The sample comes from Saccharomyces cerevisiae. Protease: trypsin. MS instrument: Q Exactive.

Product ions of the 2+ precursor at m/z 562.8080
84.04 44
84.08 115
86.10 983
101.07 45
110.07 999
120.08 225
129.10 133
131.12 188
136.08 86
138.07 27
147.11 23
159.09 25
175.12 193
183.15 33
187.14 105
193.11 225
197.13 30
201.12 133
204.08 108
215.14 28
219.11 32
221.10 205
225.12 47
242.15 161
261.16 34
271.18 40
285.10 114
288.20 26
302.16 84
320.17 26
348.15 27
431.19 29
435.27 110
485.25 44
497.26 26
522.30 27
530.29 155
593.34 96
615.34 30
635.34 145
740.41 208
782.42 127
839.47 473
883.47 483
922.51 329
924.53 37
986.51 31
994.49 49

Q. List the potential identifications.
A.
#1 LQTFAEFLR, 99%

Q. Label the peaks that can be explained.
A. 84.04 = imm E-H2O | 86.10 = imm L/I | 101.07 = imm Q | 120.08 = imm F | 175.12 = y1 | 225.12 = b2-NH3 | 242.15 = b2 | 271.18 = y2-NH3 | 288.20 = y2 | 348.15 = int. FAE | 435.27 = y3 | 497.26 = y8-H2O²⁺ | 635.34 = y5 | 782.42 = y6 | 883.47 = y7

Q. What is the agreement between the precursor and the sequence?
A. -1.0 ppm, based on a calculated m/z of 562.8086.

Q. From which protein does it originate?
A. Probable transcription factor TDA9 (TDA9, Q04545), residues 1159 to 1167.

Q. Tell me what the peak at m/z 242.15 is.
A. m/z 242.15 is identified as b2, representing the first 2 residues (LQ), charge 1+.

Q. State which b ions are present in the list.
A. b2.